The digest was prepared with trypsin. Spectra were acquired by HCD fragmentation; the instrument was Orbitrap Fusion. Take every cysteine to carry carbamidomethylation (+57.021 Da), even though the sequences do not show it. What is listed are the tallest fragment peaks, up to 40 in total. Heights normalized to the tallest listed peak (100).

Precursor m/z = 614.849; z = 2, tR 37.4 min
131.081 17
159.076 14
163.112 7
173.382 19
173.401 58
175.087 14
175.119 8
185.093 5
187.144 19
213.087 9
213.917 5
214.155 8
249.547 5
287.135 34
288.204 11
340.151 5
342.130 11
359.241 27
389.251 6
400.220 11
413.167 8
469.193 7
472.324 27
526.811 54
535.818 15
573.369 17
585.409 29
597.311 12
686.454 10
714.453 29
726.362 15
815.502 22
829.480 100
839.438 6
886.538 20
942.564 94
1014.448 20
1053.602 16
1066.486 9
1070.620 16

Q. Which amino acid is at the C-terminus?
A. Arginine (R).

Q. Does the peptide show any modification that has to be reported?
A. Modifications to report: none.

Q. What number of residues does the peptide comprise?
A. Residues: 11.

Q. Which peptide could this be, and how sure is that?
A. {"SAQLDELLALR": "firm, 99%"}

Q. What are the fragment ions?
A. 131.08: a2 | 159.08: b2 | 175.12: y1 | 287.14: b3 | 288.20: y2 | 359.24: y3 | 400.22: b4 | 472.32: y4 | 526.81: y9-H2O 2+ | 535.82: y9 2+ | 585.41: y5 | 714.45: y6 | 829.48: y7 | 942.56: y8 | 1053.60: y9-NH3 | 1070.62: y9

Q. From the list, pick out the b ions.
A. b2, b3 and b4.

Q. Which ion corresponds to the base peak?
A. The signal at m/z 829.480 corresponds to y7, namely the last 7 residues (DELLALR), charge 1+.